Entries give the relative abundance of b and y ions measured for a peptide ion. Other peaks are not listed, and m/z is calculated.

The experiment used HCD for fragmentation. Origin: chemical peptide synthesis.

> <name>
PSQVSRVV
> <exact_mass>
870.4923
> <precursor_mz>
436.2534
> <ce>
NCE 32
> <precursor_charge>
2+
mz: 118.0863, int: 0.03 [y1]
mz: 185.0921, int: 0.12 [b2]
mz: 313.1506, int: 0.06 [b3]
mz: 328.1797, int: 0.05 [b6²⁺]
mz: 373.2558, int: 0.02 [y3]
mz: 377.7140, int: 0.02 [b7²⁺]
mz: 412.2191, int: 0.01 [b4]
mz: 460.2878, int: 0.23 [y4]
mz: 559.3562, int: 0.30 [y5]
mz: 687.4148, int: 0.41 [y6]
mz: 754.4206, int: 0.01 [b7]
mz: 774.4468, int: 1.00 [y7]

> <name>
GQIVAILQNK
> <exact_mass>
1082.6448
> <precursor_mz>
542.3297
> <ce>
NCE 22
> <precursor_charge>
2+
mz: 147.1128, int: 0.03 [y1]
mz: 186.0873, int: 0.86 [b2]
mz: 261.1557, int: 0.08 [y2]
mz: 299.1714, int: 0.61 [b3]
mz: 389.2143, int: 0.16 [y3]
mz: 393.2476, int: 0.01 [y7²⁺]
mz: 398.2398, int: 0.27 [b4]
mz: 449.7896, int: 0.14 [y8²⁺]
mz: 469.2769, int: 0.16 [b5]
mz: 502.2984, int: 0.29 [y4]
mz: 513.8190, int: 0.01 [y9²⁺]
mz: 582.3610, int: 0.20 [b6]
mz: 615.3824, int: 0.30 [y5]
mz: 686.4196, int: 0.82 [y6]
mz: 695.4450, int: 0.09 [b7]
mz: 785.4880, int: 1.00 [y7]
mz: 823.5036, int: 0.03 [b8]
mz: 898.5720, int: 0.55 [y8]
mz: 937.5466, int: 0.01 [b9]

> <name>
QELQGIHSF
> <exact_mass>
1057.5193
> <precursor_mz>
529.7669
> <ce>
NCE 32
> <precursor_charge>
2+
mz: 166.0863, int: 0.49 [y1]
mz: 253.1183, int: 0.27 [y2]
mz: 258.1085, int: 0.37 [b2]
mz: 344.6743, int: 0.04 [y6²⁺]
mz: 371.1925, int: 0.20 [b3]
mz: 390.1772, int: 1.00 [y3]
mz: 401.2163, int: 0.10 [y7²⁺]
mz: 403.7114, int: 0.06 [b7²⁺]
mz: 447.2274, int: 0.35 [b8²⁺]
mz: 503.2613, int: 0.09 [y4]
mz: 560.2827, int: 0.94 [y5]
mz: 688.3413, int: 0.32 [y6]
mz: 801.4254, int: 0.53 [y7]
mz: 893.4476, int: 0.06 [b8]
mz: 930.4680, int: 0.12 [y8]

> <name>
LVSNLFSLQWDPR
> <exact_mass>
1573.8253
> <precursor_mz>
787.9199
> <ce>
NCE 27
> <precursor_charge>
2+
mz: 175.1190, int: 0.03 [y1]
mz: 213.1598, int: 0.19 [b2]
mz: 272.1717, int: 1.00 [y2]
mz: 300.1918, int: 0.04 [b3]
mz: 387.1987, int: 0.08 [y3]
mz: 414.2347, int: 0.12 [b4]
mz: 527.3188, int: 0.14 [b5]
mz: 573.2780, int: 0.13 [y4]
mz: 581.3062, int: 0.01 [y9²⁺]
mz: 674.3872, int: 0.05 [b6]
mz: 681.8437, int: 0.03 [y11²⁺]
mz: 701.3365, int: 0.20 [y5]
mz: 761.4192, int: 0.02 [b7]
mz: 814.4206, int: 0.14 [y6]
mz: 874.5033, int: 0.02 [b8]
mz: 901.4526, int: 0.49 [y7]
mz: 1002.5618, int: 0.03 [b9]
mz: 1048.5210, int: 0.65 [y8]
mz: 1161.6051, int: 0.16 [y9]
mz: 1188.6411, int: 0.02 [b10]
mz: 1275.6481, int: 0.07 [y10]
mz: 1303.6681, int: 0.04 [b11]
mz: 1362.6801, int: 0.32 [y11]

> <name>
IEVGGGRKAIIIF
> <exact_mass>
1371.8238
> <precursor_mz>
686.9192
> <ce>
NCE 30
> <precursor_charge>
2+
mz: 166.0863, int: 0.08 [y1]
mz: 243.1339, int: 1.00 [b2]
mz: 279.1703, int: 0.23 [y2]
mz: 342.2024, int: 0.12 [b3]
mz: 392.2544, int: 0.02 [y3]
mz: 399.2238, int: 0.03 [b4]
mz: 434.7536, int: 0.05 [b9²⁺]
mz: 491.2956, int: 0.25 [b10²⁺]
mz: 516.3217, int: 0.06 [y10²⁺]
mz: 547.8376, int: 0.45 [b11²⁺]
mz: 565.8558, int: 0.28 [y11²⁺]
mz: 604.3797, int: 0.31 [b12²⁺]
mz: 630.3771, int: 0.11 [y12²⁺]
mz: 669.3679, int: 0.02 [b7]
mz: 797.4628, int: 0.02 [b8]
mz: 868.4999, int: 0.06 [b9]
mz: 917.5931, int: 0.02 [y8]
mz: 974.6146, int: 0.03 [y9]
mz: 981.5840, int: 0.23 [b10]
mz: 1031.6360, int: 0.18 [y10]
mz: 1094.6681, int: 0.30 [b11]
mz: 1130.7045, int: 0.21 [y11]
mz: 1207.7521, int: 0.02 [b12]
mz: 1259.7471, int: 0.02 [y12]

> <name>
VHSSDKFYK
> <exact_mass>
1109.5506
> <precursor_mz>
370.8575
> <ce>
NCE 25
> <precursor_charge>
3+
mz: 147.1128, int: 0.24 [y1]
mz: 229.1259, int: 0.08 [y3²⁺]
mz: 237.1346, int: 0.47 [b2]
mz: 293.1734, int: 0.14 [y4²⁺]
mz: 310.1761, int: 0.23 [y2]
mz: 324.1666, int: 0.02 [b3]
mz: 350.6869, int: 0.02 [y5²⁺]
mz: 394.2029, int: 0.06 [y6²⁺]
mz: 411.1987, int: 0.03 [b4]
mz: 437.7189, int: 0.74 [y7²⁺]
mz: 457.2445, int: 0.31 [y3]
mz: 482.7298, int: 0.07 [b8²⁺]
mz: 506.2484, int: 1.00 [y8²⁺]
mz: 526.2256, int: 0.11 [b5]
mz: 585.3395, int: 0.03 [y4]
mz: 654.3206, int: 0.07 [b6]
mz: 700.3665, int: 0.09 [y5]
mz: 787.3985, int: 0.07 [y6]
mz: 874.4305, int: 0.08 [y7]

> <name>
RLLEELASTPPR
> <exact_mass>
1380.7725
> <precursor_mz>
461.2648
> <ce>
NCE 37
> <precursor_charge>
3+
mz: 175.1190, int: 0.18 [y1]
mz: 185.1159, int: 0.07 [y3²⁺]
mz: 270.1924, int: 0.03 [b2]
mz: 272.1717, int: 0.12 [y2]
mz: 369.2245, int: 0.43 [y3]
mz: 383.2765, int: 0.11 [b3]
mz: 470.2722, int: 0.13 [y4]
mz: 512.3191, int: 0.33 [b4]
mz: 557.3042, int: 0.42 [y5]
mz: 628.3413, int: 0.25 [y6]
mz: 641.3617, int: 1.00 [b5]
mz: 741.4254, int: 0.03 [y7]
mz: 754.4457, int: 0.26 [b6]
mz: 825.4828, int: 0.05 [b7]

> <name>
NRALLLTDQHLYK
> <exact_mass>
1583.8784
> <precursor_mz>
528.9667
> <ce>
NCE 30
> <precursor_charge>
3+
mz: 147.1128, int: 0.14 [y1]
mz: 228.1399, int: 0.01 [b4²⁺]
mz: 271.1513, int: 0.02 [b2]
mz: 280.6632, int: 0.01 [y4²⁺]
mz: 284.6819, int: 0.03 [b5²⁺]
mz: 310.1761, int: 0.14 [y2]
mz: 342.1884, int: 0.06 [b3]
mz: 344.6925, int: 0.03 [y5²⁺]
mz: 391.7478, int: 0.04 [b7²⁺]
mz: 402.2060, int: 0.02 [y6²⁺]
mz: 423.2602, int: 0.07 [y3]
mz: 449.2613, int: 0.01 [b8²⁺]
mz: 452.7298, int: 0.16 [y7²⁺]
mz: 455.2725, int: 0.48 [b4]
mz: 509.2718, int: 0.06 [y8²⁺]
mz: 560.3191, int: 0.11 [y4]
mz: 568.3566, int: 1.00 [b5]
mz: 581.8200, int: 0.15 [b10²⁺]
mz: 622.3559, int: 0.01 [y10²⁺]
mz: 638.3621, int: 0.09 [b11²⁺]
mz: 681.4406, int: 0.29 [b6]
mz: 688.3777, int: 0.09 [y5]
mz: 719.8937, int: 0.01 [b12²⁺]
mz: 782.4883, int: 0.01 [b7]
mz: 803.4046, int: 0.23 [y6]
mz: 897.5153, int: 0.10 [b8]
mz: 904.4523, int: 0.44 [y7]
mz: 1017.5364, int: 0.08 [y8]
mz: 1025.5739, int: 0.08 [b9]

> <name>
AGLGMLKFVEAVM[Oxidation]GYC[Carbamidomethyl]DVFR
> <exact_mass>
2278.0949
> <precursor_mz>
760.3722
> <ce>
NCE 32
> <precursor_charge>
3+
mz: 129.0659, int: 0.02 [b2]
mz: 175.1190, int: 0.11 [y1]
mz: 242.1499, int: 0.04 [b3]
mz: 299.1714, int: 0.04 [b4]
mz: 322.1874, int: 0.13 [y2]
mz: 348.6603, int: 0.03 [y5²⁺]
mz: 421.2558, int: 0.15 [y3]
mz: 430.2119, int: 0.08 [b5]
mz: 459.2675, int: 0.02 [b9²⁺]
mz: 523.7888, int: 0.08 [b10²⁺]
mz: 532.2204, int: 0.14 [y8²⁺]
mz: 536.2827, int: 0.14 [y4]
mz: 543.2960, int: 0.09 [b6]
mz: 559.3074, int: 0.08 [b11²⁺]
mz: 581.7546, int: 0.04 [y9²⁺]
mz: 671.3909, int: 0.06 [b7]
mz: 696.3134, int: 0.38 [y5]
mz: 818.4593, int: 0.10 [b8]
mz: 859.3767, int: 0.19 [y6]
mz: 868.9104, int: 0.02 [y14²⁺]
mz: 916.3982, int: 1.00 [y7]
mz: 925.4524, int: 0.02 [y15²⁺]
mz: 1046.5703, int: 0.16 [b10]
mz: 1063.4336, int: 0.40 [y8]
mz: 1117.6074, int: 0.30 [b11]
mz: 1162.5020, int: 0.05 [y9]
mz: 1216.6758, int: 0.09 [b12]
mz: 1233.5391, int: 0.03 [y10]
mz: 1362.5817, int: 0.03 [y11]

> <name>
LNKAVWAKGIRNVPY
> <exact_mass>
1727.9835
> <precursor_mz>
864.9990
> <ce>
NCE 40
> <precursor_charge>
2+
mz: 182.0812, int: 0.05 [y1]
mz: 228.1343, int: 0.34 [b2]
mz: 279.1339, int: 0.79 [y2]
mz: 356.2292, int: 0.26 [b3]
mz: 392.2292, int: 0.21 [b7²⁺]
mz: 427.2664, int: 1.00 [b4]
mz: 526.3348, int: 0.18 [b5]
mz: 602.3353, int: 0.03 [y10²⁺]
mz: 648.3464, int: 0.13 [y5]
mz: 712.4141, int: 0.15 [b6]
mz: 761.4304, int: 0.09 [y6]
mz: 818.4519, int: 0.42 [y7]
mz: 946.5469, int: 0.41 [y8]
mz: 968.5676, int: 0.08 [b9]
mz: 1017.5840, int: 0.68 [y9]
mz: 1203.6633, int: 0.94 [y10]
mz: 1302.7317, int: 0.53 [y11]
mz: 1373.7688, int: 0.32 [y12]

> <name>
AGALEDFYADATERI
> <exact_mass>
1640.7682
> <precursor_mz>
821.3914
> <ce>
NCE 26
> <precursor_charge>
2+
mz: 129.0659, int: 0.05 [b2]
mz: 200.1030, int: 0.62 [b3]
mz: 288.2030, int: 0.13 [y2]
mz: 313.1870, int: 0.40 [b4]
mz: 417.2456, int: 0.13 [y3]
mz: 442.2296, int: 0.33 [b5]
mz: 518.2933, int: 0.26 [y4]
mz: 557.2566, int: 0.27 [b6]
mz: 589.3304, int: 0.35 [y5]
mz: 665.3015, int: 0.03 [y11²⁺]
mz: 704.3574, int: 0.67 [y6]
mz: 721.8436, int: 0.13 [y12²⁺]
mz: 755.8441, int: 0.10 [b14²⁺]
mz: 757.3621, int: 0.05 [y13²⁺]
mz: 775.3945, int: 0.96 [y7]
mz: 785.8728, int: 0.02 [y14²⁺]
mz: 867.3883, int: 0.16 [b8]
mz: 938.4578, int: 1.00 [y8]
mz: 1053.4524, int: 0.05 [b10]
mz: 1085.5262, int: 0.48 [y9]
mz: 1124.4895, int: 0.03 [b11]
mz: 1200.5531, int: 0.79 [y10]
mz: 1225.5371, int: 0.01 [b12]
mz: 1329.5957, int: 0.65 [y11]
mz: 1442.6798, int: 0.06 [y12]

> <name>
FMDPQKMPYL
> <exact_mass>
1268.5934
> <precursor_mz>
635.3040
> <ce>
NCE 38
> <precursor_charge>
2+
mz: 132.1019, int: 0.47 [y1]
mz: 279.1162, int: 0.36 [b2]
mz: 295.1652, int: 0.70 [y2]
mz: 392.2180, int: 1.00 [y3]
mz: 394.1431, int: 0.49 [b3]
mz: 438.7360, int: 0.13 [y7²⁺]
mz: 523.2585, int: 0.35 [y4]
mz: 619.2545, int: 0.12 [b5]
mz: 651.3535, int: 0.24 [y5]
mz: 747.3494, int: 0.14 [b6]
mz: 779.4120, int: 0.07 [y6]
mz: 876.4648, int: 0.14 [y7]
mz: 878.3899, int: 0.39 [b7]

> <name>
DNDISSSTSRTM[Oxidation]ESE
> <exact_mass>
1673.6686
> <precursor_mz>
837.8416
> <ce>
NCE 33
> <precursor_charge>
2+
mz: 148.0604, int: 0.10 [y1]
mz: 230.0771, int: 0.32 [b2]
mz: 235.0925, int: 0.07 [y2]
mz: 345.1041, int: 1.00 [b3]
mz: 458.1881, int: 0.06 [b4]
mz: 545.2202, int: 0.03 [b5]
mz: 768.3193, int: 0.02 [y6]
mz: 855.3513, int: 0.10 [y7]
mz: 956.3989, int: 0.11 [y8]
mz: 1043.4310, int: 0.14 [y9]
mz: 1063.4651, int: 0.05 [b10]
mz: 1130.4630, int: 0.17 [y10]
mz: 1217.4950, int: 0.41 [y11]
mz: 1311.5481, int: 0.03 [b12]
mz: 1330.5791, int: 0.06 [y12]

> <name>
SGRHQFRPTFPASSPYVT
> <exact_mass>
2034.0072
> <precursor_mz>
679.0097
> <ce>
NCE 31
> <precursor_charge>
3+
mz: 120.0655, int: 0.11 [y1]
mz: 219.1339, int: 0.16 [y2]
mz: 301.1619, int: 0.02 [b3]
mz: 438.2208, int: 0.02 [b4]
mz: 479.2500, int: 0.05 [y4]
mz: 607.8125, int: 0.15 [b10²⁺]
mz: 691.8574, int: 0.11 [b12²⁺]
mz: 735.3748, int: 0.09 [y13²⁺]
mz: 778.8895, int: 0.56 [b14²⁺]
mz: 827.4158, int: 0.03 [b15²⁺]
mz: 908.9475, int: 1.00 [b16²⁺]
mz: 945.9841, int: 0.02 [y16²⁺]
mz: 958.4818, int: 0.09 [b17²⁺]